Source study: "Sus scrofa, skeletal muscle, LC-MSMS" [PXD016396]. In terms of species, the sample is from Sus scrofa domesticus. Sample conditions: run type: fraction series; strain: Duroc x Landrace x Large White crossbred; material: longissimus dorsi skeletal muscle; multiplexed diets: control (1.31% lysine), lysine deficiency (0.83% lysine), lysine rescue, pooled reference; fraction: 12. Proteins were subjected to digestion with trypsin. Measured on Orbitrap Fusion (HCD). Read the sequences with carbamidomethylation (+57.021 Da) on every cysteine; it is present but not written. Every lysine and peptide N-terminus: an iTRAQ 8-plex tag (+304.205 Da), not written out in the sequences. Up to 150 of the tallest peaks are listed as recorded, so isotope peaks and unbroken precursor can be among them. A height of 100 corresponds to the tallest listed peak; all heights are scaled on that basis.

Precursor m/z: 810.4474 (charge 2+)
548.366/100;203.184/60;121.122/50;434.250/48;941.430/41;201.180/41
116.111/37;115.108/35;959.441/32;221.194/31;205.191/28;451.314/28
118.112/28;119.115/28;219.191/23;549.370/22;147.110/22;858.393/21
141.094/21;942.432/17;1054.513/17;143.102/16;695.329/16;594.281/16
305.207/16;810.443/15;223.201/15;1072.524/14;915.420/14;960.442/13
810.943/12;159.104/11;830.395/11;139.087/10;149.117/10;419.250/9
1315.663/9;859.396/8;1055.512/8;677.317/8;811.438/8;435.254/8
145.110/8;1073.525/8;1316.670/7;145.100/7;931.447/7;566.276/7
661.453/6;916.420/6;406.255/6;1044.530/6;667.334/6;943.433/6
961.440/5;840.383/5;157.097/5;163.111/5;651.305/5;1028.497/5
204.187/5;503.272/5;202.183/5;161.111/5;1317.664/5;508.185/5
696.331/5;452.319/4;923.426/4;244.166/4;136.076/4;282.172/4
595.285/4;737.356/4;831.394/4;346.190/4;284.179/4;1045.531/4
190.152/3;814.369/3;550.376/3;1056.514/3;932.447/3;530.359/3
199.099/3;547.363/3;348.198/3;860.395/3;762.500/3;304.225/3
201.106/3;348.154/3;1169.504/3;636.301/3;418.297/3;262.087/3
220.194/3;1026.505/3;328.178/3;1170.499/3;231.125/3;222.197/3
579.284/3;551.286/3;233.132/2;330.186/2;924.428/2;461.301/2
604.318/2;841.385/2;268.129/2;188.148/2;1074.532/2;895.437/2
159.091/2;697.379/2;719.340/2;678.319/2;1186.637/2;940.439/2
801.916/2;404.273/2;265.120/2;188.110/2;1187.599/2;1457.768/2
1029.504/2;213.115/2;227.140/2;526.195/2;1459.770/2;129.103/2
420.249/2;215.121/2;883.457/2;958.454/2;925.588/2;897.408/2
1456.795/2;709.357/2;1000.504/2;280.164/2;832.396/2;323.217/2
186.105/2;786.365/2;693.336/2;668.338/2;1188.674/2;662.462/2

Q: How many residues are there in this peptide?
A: The peptide has 8 residues.

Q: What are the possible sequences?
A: ECTYTIPK
Assignment confidence: confident, 99%

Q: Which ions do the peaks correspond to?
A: [(115.108, "reporter"), (116.111, "reporter"), (118.112, "reporter"), (119.115, "reporter"), (121.122, "reporter"), (136.076, "Y immonium"), (406.255, "a1+"), (434.250, "b1+"), (435.254, "b1+ 13C"), (451.314, "y1+"), (452.319, "y1+ 13C"), (526.195, "int(CTYT)"), (530.359, "y2-H2O+"), (548.366, "y2+"), (549.370, "y2+ 13C"), (550.376, "y2+ 13C2"), (594.281, "b2+"), (595.285, "b2+ 13C"), (661.453, "y3+"), (662.462, "y3+ 13C"), (667.334, "a3+"), (668.338, "a3+ 13C"), (677.317, "b3-H2O+"), (678.319, "b3-H2O+ 13C"), (695.329, "b3+"), (696.331, "b3+ 13C"), (762.500, "y4+"), (810.443, "precursor++"), (810.943, "precursor++ 13C"), (811.438, "precursor++ 13C2"), (830.395, "a4+"), (831.394, "a4+ 13C"), (832.396, "a4+ 13C2"), (840.383, "b4-H2O+"), (841.385, "b4-H2O+ 13C"), (858.393, "b4+"), (859.396, "b4+ 13C"), (860.395, "b4+ 13C2"), (931.447, "a5+"), (932.447, "a5+ 13C"), (941.430, "b5-H2O+"), (942.432, "b5-H2O+ 13C"), (943.433, "b5-H2O+ 13C2"), (959.441, "b5+"), (960.442, "b5+ 13C"), (961.440, "b5+ 13C2"), (1044.530, "a6+"), (1045.531, "a6+ 13C"), (1054.513, "b6-H2O+"), (1055.512, "b6-H2O+ 13C"), (1056.514, "b6-H2O+ 13C2"), (1072.524, "b6+"), (1073.525, "b6+ 13C"), (1074.532, "b6+ 13C2"), (1186.637, "y7+")]

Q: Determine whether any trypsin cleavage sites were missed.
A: None.

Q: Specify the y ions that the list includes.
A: y1, y2, y3, y4 and y7.

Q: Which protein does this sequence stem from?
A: Titin (A0A480SN35), residues 11048 to 11055; the same sequence is also encoded elsewhere (other genes: 19).

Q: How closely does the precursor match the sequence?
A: The calculated m/z comes out at 810.4498, for an error of -2.9 ppm.